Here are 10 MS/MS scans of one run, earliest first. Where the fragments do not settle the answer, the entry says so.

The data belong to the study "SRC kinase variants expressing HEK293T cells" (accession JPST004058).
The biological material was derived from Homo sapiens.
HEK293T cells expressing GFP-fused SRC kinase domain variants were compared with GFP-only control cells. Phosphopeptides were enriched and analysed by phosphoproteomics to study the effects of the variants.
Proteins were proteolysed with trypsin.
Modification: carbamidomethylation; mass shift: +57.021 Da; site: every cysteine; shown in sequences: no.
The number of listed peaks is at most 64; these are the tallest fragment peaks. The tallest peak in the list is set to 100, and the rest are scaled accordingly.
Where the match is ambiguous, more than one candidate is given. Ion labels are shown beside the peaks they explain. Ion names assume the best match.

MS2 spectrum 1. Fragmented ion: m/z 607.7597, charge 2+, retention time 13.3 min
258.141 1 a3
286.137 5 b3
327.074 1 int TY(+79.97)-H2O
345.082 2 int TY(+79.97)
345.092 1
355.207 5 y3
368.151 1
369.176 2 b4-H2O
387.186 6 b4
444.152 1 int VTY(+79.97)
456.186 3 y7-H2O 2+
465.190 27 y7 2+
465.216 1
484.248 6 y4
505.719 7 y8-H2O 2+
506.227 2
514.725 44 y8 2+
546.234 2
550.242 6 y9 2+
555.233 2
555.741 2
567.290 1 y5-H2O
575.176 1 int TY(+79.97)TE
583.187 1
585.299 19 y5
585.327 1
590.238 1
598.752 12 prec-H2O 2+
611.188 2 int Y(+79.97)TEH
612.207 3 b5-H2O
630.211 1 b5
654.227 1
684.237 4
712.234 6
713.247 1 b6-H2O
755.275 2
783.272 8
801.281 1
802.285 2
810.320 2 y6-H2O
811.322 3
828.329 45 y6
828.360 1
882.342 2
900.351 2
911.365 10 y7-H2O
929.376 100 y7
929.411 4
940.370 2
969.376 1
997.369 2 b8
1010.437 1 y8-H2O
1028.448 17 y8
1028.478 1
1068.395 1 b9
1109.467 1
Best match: DAVTY(+79.97)TEHAK
Probability: 99%

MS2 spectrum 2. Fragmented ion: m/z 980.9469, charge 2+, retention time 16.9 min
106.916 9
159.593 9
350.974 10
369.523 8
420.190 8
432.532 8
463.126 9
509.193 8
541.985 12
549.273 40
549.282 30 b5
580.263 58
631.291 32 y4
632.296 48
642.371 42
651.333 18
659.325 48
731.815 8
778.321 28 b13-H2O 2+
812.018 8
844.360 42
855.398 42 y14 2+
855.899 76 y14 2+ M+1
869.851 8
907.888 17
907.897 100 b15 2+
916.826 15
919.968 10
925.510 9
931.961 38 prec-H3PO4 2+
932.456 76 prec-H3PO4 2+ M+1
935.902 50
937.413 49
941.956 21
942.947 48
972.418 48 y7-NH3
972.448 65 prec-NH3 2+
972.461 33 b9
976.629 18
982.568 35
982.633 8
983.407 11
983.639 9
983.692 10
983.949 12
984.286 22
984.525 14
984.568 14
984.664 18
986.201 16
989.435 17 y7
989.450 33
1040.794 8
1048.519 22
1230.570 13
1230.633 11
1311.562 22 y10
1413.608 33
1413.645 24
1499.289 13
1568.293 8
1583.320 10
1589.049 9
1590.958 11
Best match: HNPTVTGHQEQTY(+79.97)LQK
Probability: 90%

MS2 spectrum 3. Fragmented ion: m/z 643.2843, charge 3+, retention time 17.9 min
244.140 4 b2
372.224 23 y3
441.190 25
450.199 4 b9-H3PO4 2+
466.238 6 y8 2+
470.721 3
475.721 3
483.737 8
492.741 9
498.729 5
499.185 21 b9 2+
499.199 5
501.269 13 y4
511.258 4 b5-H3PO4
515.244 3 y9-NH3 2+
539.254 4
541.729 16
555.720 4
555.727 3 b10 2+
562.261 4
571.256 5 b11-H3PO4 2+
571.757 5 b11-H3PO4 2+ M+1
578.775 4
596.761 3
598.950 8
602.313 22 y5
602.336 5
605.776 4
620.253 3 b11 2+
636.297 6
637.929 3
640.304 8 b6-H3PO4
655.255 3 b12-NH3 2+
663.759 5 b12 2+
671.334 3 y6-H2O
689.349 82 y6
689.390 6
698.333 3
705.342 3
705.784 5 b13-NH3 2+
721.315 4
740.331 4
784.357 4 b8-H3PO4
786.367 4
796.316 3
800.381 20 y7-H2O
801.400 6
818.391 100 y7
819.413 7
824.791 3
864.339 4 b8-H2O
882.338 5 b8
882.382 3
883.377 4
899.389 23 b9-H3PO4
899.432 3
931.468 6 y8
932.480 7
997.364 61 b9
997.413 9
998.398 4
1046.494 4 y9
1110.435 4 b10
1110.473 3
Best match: SRPTS(+79.97)EGSDIESTEPQK
Probability: 60%
Not ruled out: SRPT(+79.97)SEGSDIESTEPQK 30%; S(+79.97)RPTSEGSDIESTEPQK 10%
The site of the modification is ambiguous.

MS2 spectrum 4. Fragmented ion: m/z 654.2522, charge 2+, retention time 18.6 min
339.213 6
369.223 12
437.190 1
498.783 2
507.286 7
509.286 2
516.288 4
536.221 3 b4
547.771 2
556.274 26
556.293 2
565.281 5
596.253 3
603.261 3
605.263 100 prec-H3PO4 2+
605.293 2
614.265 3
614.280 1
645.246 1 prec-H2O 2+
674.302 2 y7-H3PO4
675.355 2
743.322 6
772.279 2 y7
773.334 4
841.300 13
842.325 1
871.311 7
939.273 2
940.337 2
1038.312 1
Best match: T(+79.97)KPEASGS(+79.97)ENK
Probability: 35%
Not ruled out: T(+79.97)KPEAS(+79.97)GSENK 20%
The site of the modification is ambiguous.

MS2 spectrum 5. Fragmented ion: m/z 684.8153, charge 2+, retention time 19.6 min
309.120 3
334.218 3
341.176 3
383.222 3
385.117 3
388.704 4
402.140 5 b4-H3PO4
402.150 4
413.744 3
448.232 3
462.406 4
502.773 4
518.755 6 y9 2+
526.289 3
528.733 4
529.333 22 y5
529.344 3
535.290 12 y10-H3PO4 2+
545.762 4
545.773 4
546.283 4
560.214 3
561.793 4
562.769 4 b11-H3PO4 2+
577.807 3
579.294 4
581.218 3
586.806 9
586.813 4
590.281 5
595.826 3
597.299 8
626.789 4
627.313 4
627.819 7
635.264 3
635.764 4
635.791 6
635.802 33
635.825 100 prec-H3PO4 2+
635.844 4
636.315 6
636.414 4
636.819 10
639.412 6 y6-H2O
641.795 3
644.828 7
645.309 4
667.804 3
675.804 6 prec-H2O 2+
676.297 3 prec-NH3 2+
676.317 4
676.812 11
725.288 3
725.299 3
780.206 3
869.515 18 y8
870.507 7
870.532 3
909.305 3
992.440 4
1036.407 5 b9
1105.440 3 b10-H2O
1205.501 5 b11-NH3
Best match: SNMS(+79.97)PDKPVSVK
Probability: 99%

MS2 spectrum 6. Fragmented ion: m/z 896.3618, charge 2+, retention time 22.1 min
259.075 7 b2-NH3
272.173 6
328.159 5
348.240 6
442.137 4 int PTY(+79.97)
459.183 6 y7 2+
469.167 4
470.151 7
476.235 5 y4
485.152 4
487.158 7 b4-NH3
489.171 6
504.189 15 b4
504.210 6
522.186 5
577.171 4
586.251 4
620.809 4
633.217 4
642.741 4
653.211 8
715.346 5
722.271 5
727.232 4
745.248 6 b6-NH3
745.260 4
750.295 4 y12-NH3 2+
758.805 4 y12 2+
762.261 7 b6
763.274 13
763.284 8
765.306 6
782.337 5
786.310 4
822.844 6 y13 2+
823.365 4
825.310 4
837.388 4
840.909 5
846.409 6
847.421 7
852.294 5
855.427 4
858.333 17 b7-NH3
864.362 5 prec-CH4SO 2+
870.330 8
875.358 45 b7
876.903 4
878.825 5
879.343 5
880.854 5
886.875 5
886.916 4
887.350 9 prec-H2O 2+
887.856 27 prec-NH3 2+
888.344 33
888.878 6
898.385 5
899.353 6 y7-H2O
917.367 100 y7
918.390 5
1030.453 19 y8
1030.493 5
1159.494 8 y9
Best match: M(+15.99)QNNEELPTY(+79.97)EEAK
Probability: 98%

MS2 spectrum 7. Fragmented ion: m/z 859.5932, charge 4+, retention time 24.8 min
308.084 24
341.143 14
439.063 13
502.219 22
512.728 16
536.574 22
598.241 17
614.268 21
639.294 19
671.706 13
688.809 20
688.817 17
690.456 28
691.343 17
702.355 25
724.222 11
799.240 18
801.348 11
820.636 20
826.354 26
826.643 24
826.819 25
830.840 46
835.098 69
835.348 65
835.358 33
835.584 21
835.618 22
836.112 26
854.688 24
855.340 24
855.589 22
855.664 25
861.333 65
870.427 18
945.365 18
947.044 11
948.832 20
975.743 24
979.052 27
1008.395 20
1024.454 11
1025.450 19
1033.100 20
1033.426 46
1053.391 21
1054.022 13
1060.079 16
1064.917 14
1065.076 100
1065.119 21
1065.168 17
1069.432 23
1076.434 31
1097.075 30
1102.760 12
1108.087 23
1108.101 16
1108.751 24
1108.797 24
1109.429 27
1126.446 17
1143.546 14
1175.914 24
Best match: unassigned

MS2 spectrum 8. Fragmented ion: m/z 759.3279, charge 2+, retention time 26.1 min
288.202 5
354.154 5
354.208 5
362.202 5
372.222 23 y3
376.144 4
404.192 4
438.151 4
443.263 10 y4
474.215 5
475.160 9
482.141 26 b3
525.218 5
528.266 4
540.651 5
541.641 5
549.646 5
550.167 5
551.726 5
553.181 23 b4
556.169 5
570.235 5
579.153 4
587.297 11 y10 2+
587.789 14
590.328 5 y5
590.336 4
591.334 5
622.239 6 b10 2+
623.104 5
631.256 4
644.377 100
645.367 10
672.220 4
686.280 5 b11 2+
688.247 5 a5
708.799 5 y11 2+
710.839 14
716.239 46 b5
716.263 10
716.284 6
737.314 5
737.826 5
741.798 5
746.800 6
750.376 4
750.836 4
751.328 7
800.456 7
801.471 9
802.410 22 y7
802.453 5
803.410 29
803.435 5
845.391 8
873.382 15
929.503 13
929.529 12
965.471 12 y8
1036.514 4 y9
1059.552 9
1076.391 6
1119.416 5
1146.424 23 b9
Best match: TY(+79.97)HAYPDFAPQK
Probability: 99%

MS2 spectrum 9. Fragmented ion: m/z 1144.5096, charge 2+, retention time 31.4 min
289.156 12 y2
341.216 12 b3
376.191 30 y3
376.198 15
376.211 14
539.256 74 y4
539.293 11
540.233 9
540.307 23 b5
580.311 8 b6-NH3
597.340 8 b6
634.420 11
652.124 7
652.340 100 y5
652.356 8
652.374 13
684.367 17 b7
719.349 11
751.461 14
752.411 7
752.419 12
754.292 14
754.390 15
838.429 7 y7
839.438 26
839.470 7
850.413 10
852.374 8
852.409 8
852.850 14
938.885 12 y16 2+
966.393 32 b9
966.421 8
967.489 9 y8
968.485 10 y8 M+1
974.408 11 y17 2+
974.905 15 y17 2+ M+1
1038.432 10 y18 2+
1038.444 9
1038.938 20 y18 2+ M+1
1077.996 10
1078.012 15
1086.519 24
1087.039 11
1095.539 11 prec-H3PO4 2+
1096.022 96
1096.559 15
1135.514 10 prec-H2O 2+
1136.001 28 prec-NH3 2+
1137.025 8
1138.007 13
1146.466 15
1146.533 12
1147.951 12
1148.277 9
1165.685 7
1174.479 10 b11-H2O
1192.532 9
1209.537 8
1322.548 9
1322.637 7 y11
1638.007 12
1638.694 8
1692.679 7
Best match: VLQAQGSS(+79.97)DPEEESVLYSNR
Probability: 85%
Not ruled out: VLQAQGS(+79.97)SDPEEESVLYSNR 15%
The site of the modification is ambiguous.

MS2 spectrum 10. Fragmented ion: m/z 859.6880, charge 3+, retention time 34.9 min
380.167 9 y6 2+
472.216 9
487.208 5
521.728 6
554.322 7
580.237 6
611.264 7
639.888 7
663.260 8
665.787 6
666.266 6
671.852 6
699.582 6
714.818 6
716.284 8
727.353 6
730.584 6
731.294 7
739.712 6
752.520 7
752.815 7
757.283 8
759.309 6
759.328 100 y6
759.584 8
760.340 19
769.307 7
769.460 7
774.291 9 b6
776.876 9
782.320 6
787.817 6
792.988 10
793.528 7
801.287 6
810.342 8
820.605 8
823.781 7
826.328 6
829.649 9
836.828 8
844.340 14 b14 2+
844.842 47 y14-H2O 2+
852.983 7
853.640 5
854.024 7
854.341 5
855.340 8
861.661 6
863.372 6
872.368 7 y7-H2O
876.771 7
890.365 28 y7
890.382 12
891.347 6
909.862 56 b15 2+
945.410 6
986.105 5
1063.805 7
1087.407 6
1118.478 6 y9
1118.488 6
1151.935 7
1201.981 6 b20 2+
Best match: GRPY(+79.97)GYPAVCEEDLMPEDDQR
Probability: 50%
Not ruled out: GRPYGY(+79.97)PAVCEEDLMPEDDQR 40%
The site of the modification is ambiguous.